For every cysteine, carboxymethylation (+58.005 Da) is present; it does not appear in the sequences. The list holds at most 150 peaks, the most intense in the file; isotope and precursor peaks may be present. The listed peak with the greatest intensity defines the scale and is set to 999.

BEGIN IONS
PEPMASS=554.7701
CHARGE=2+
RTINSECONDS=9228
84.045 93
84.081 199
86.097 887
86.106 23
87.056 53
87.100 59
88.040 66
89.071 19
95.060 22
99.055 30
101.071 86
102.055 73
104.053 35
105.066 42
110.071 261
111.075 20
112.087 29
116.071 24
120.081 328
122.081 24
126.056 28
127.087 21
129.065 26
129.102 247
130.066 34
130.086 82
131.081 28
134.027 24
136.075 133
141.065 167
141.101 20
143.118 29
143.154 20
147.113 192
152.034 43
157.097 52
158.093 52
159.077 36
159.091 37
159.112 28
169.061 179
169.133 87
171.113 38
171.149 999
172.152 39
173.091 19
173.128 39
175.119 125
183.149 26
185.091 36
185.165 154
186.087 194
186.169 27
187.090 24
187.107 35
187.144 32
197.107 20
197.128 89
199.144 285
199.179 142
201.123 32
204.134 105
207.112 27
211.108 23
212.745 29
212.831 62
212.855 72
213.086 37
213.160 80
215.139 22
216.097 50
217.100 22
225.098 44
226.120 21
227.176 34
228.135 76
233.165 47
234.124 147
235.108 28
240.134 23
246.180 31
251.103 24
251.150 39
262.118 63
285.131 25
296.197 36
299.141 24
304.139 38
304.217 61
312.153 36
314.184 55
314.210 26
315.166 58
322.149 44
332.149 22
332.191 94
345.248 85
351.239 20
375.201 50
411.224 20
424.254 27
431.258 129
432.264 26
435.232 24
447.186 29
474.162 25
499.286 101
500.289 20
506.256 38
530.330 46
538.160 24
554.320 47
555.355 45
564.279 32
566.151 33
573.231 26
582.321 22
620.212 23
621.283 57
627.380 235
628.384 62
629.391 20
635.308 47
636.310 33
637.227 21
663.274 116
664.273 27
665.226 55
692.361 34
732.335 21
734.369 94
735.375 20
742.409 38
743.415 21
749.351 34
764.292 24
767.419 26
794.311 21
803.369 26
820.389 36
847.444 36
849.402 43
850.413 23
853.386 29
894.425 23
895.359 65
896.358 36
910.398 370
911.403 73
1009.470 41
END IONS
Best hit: VVGCSCVVVK, probability 99%
Chemical formula: C46H81N11O16S2
Monoisotopic mass: 1107.5304 Da
Bonds covered: 8 of 9
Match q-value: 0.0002
Protein: Small ribosomal subunit protein eS12 (Rps12, P63323)
Residues: 103-112
Peak identities:
ion	m/z
y1	147.11
y2	246.18
y3	345.25
y6	692.36
y7	853.39
y8	910.40
y9	1009.47
b2	199.14
b6	665.23
b7	764.29
y1-H2O	129.10
y1-NH3	130.09
y8-NH3(2+)	447.19
a2	171.15
a6	637.23
Imm-K-NH3	84.08
a2 M+1	172.15
y8 M+1	911.40

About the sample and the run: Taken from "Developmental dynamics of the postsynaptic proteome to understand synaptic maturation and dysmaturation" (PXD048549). The study's record names Callithrix jacchus and Mus musculus. Sample details: health: normal; time: adult; extract: postsynaptic density fraction. Peptides were produced with trypsin as the protease. Spectra from Q Exactive HF-X, fragmentation method HCD.